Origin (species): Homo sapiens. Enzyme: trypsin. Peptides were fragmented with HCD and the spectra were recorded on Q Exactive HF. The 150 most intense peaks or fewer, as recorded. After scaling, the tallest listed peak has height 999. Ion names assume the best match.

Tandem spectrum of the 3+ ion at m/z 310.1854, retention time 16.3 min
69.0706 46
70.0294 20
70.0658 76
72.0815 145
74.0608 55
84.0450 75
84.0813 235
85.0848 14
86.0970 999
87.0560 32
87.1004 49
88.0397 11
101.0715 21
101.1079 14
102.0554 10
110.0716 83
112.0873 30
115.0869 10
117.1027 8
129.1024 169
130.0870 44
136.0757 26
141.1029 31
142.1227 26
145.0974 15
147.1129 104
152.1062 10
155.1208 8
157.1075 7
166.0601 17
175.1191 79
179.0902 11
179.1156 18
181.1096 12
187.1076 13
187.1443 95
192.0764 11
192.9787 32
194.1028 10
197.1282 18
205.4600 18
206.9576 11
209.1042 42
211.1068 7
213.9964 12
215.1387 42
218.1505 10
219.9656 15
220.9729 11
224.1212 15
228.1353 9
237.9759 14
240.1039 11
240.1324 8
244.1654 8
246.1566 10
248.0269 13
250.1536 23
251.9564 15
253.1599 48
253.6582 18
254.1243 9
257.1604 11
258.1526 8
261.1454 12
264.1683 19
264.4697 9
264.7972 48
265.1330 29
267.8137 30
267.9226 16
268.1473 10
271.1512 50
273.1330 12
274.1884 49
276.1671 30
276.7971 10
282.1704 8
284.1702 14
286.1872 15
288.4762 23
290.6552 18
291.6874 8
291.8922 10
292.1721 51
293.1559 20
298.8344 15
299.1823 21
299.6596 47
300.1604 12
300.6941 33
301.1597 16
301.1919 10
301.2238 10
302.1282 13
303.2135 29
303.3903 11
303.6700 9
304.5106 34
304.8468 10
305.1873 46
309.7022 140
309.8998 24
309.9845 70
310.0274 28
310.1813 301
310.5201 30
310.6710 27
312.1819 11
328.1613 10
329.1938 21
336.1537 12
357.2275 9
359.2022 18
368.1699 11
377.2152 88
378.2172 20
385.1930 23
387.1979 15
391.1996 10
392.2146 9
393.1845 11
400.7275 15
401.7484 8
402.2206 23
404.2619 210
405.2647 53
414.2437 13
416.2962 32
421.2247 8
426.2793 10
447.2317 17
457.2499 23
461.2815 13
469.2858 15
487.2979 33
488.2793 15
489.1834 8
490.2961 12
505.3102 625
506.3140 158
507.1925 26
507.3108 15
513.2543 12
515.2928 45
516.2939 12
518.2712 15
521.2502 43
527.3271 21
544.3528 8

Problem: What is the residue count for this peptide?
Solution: A total of 7 residues.

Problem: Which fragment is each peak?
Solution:
147.1129  y1
74.0608  y1^2+
303.2135  y2
416.2962  y3
544.3528  y4
258.1526  y6^3+
271.1512  b2
385.1930  b3
513.2543  b4
129.1024  y1-18
130.0870  y1-17
286.1872  y2-17
527.3271  y4-17
264.1683  y4-17^2+
254.1243  b2-17
368.1699  b3-17
304.5106  precursor-17^3+
84.0450  immonium Q-17
84.0813  immonium K-17
86.0970  immonium L/I
87.0560  immonium N
101.0715  immonium Q
101.1079  immonium K
112.0873  immonium R-17
85.0848  immonium K-17 iso1
87.1004  immonium L/I iso1
304.8468  precursor-17^3+ iso1

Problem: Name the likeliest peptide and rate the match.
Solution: RNNQIRK
Conf.: good